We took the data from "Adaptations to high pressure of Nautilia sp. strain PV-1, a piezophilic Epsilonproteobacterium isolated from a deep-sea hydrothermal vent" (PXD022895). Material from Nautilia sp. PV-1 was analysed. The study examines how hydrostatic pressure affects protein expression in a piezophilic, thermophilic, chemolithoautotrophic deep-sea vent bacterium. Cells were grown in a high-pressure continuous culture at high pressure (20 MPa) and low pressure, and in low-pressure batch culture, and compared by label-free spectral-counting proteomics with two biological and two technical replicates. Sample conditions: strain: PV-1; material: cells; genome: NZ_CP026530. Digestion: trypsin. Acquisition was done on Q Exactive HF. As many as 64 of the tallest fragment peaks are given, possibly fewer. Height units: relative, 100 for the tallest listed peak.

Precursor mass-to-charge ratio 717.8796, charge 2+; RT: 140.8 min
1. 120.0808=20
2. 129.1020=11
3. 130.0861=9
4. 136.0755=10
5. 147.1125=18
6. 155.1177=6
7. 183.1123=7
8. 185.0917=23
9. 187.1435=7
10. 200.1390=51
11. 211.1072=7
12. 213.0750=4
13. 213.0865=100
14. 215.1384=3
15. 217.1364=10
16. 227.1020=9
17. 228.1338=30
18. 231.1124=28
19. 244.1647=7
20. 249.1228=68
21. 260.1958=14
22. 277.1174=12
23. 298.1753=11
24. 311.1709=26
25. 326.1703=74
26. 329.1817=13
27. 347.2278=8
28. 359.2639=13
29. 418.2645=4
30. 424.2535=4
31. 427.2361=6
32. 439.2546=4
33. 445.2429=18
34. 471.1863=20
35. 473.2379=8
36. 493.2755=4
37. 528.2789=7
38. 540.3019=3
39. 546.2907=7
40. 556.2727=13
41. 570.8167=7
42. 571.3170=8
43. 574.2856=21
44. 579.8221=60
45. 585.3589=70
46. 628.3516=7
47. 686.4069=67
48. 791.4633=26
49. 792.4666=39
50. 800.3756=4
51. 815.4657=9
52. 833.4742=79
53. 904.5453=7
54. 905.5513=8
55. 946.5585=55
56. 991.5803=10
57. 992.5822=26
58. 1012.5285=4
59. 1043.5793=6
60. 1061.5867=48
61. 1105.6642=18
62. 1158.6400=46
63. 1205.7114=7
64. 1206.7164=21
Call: EFPDLFTPEVIK
ID confidence: high, 99%
Competing matches: none
PTMs: none
Chemical formula: C69H103N13O20
Calculated monoisotopic mass: 1433.7442 Da
Precursor error: +0.3 ppm
Intensity explained: 65%
Protein: Ribonucleoside-diphosphate reductase subunit beta (NAMH_0404, B9L869)
Location: 238-249
Observed mass: 1433.745 Da
Residues whose order the peaks leave open: E1-F2, P8-E9
Annotated peaks:
- y1, 147.1125
- y2, 260.1958
- y3, 359.2639
- y5, 585.3589
- y6, 686.4069
- y7, 833.4742
- y8, 946.5585
- y9, 1061.5867
- y10, 1158.6400
- y10^2, 579.8221
- b2, 277.1174
- y1-H2O, 129.1020
- y1-NH3, 130.0861
- y7-H2O, 815.4657
- y9-H2O, 1043.5793
- y10-H2O^2, 570.8167
- b4-H2O, 471.1863
- a2, 249.1228
- internal-PD-CO, 185.0917
- internal-PD, 213.0865
- internal-PE, 227.1020
- internal-PDL, 326.1703
- internal-PEVI, 439.2546
- internal-FPDL, 473.2379
- internal-PDLFT, 574.2856
- imm. F, 120.0808
- y10-H2O^2+i, 571.3170